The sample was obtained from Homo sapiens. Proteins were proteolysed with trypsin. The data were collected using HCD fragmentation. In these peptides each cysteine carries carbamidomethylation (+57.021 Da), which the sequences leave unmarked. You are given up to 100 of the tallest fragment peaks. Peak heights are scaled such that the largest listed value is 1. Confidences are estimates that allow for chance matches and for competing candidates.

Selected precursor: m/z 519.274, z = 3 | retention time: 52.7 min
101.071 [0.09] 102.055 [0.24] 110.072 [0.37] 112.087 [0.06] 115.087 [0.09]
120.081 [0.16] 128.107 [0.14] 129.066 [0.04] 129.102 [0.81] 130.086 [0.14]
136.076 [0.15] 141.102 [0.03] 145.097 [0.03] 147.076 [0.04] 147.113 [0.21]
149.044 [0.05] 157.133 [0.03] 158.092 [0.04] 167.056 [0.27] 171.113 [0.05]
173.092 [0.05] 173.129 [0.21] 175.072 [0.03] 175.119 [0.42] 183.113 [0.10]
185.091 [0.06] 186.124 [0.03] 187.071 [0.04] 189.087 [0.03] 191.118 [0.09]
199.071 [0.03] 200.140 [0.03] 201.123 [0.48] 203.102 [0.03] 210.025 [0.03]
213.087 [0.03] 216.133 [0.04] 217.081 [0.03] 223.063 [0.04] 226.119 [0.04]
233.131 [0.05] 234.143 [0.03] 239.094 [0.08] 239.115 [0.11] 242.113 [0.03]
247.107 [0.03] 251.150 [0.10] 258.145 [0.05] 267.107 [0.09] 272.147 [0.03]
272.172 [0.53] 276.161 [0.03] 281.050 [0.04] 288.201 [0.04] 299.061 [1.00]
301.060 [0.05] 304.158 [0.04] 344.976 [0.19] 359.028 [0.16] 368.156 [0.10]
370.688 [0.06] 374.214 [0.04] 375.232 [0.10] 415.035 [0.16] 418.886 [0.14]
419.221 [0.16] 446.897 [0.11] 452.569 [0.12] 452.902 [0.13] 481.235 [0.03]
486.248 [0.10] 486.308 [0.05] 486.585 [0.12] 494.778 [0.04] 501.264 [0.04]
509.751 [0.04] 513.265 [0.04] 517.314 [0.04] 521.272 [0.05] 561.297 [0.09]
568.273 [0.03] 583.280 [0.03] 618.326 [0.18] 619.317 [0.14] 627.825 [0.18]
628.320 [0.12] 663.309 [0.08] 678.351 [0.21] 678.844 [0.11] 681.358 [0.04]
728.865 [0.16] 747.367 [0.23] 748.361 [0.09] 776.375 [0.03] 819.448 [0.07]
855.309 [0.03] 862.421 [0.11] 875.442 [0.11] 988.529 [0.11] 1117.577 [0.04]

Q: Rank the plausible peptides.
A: VTTHELKEGGESIR
Probability correct: 99%

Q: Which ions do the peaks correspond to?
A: 201.12 b(2); 175.12 y(1); 110.07 imm H; 102.06 imm E; 747.37 y(7); 173.13 a(2); 678.35 y(12)^2; 627.83 y(11)^2; 618.33 y(6); 419.22 y(11)^3 isotope; 728.87 y(13)^2; 418.89 y(11)^3; 619.32 y(11)-17^2; 452.90 y(12)^3 isotope; 452.57 y(12)^3; 486.59 y(13)^3 isotope; 988.53 y(9); 875.44 y(8); 368.16 internal THE; 375.23 y(3); 183.11 b(2)-18; 486.25 y(13)^3; 561.30 y(5); 112.09 imm R-17; 513.27 precursor-18^3; 1117.58 y(10); 288.20 y(2); 494.78 y(9)^2; 681.36 b(6); 158.09 y(1)-17; 568.27 b(5); 272.15 y(5)-18^2